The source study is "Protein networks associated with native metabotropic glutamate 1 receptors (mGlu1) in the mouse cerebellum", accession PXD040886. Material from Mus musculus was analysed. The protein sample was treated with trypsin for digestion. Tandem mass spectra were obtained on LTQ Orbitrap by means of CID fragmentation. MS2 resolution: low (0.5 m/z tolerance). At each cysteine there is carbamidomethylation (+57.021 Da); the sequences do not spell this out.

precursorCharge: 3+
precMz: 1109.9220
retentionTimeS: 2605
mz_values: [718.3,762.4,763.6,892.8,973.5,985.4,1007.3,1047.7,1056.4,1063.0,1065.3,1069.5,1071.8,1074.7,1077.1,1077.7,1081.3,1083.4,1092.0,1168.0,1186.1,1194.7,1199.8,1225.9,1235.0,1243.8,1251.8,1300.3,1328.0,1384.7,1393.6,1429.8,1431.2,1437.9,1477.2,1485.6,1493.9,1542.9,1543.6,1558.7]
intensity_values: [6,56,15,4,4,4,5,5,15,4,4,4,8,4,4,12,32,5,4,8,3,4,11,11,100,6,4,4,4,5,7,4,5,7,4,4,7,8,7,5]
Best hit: RGPPVATT(+79.97)PPLPPHLSAEETPLFLADSVIPK
Certainty: 60%
Lower-ranked matches: RGPPVAT(+79.97)TPPLPPHLSAEETPLFLADSVIPK 25%; another sequence or form 15%
Observed mass: 3326.744 Da
Labelled peaks (top candidate):
1199.8 y11
1429.8 y13
1081.3 y20++
1235.0 y23++
1243.8 b23++
1300.3 b24++
1225.9 y23-H2O++
762.4 b8-H3PO4
1194.7 b23-H3PO4++
1493.9 b29-H3PO4++
1056.4 b20-H2O++ or b20-NH3++
1077.7 precursor-H3PO4+++
763.6 b8-H3PO4 M+1